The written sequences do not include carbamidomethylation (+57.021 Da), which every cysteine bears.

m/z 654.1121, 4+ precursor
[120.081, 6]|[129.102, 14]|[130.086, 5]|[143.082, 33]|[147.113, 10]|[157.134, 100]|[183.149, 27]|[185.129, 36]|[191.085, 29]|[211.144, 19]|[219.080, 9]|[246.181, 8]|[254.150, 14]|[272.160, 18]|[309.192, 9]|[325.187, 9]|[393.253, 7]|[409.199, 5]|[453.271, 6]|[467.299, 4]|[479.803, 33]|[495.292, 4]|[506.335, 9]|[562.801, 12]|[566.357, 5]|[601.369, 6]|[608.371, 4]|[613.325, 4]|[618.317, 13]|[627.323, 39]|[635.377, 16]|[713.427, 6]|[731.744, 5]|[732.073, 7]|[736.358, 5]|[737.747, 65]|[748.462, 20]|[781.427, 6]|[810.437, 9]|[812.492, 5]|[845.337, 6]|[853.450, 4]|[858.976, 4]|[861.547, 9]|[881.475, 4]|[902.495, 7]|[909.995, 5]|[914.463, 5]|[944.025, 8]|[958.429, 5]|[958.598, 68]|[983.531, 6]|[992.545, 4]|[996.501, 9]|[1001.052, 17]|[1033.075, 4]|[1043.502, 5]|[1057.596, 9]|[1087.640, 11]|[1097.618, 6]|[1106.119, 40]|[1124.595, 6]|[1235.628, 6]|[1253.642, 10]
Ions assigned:
147.11,y1 +K
246.18,y2 +V
393.25,y3 +F
506.34,y4 +L
635.38,y5 +E
748.46,y6 +I
861.55,y7 +L
958.60,y8 +P
479.80,y8(2+)
1087.64,y9 +E
608.37,y10(2+) +K
858.98,y14(2+)
944.03,y16(2+) +GL
1001.05,y17(2+) +N
1057.60,y18(2+) +L
1106.12,y19(2+) +P
737.75,y19(3+)
781.43,y20(3+) +M
810.44,y21(3+) +S
185.13,b2 +AL
272.16,b3 +S
129.10,y1-H2O
130.09,y1-NH3
992.55,y17-NH3(2+)
254.15,b3-H2O
157.13,a2
183.15,internal PL-CO
191.09,internal SM-CO
211.14,internal PL
219.08,internal SM
325.19,internal PLN
453.27,internal EPLI
495.29,internal PLNGL
566.36,internal PLIEL
713.43,internal PLIELF
120.08,imm. F
Candidates:
  ALSMPLNGLKEEDKEPLIELFVK: firm, 99%
Calculated monoisotopic mass: 2612.4135 Da | Precursor error: +2.2 ppm | Explained intensity: 74% | Source protein: Chloride intracellular channel protein 4 (CLIC4, Q9Y696) | Location: 2-24

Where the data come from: The sample is from Homo sapiens. Digestion of the proteins employed trypsin. Acquired with HCD fragmentation.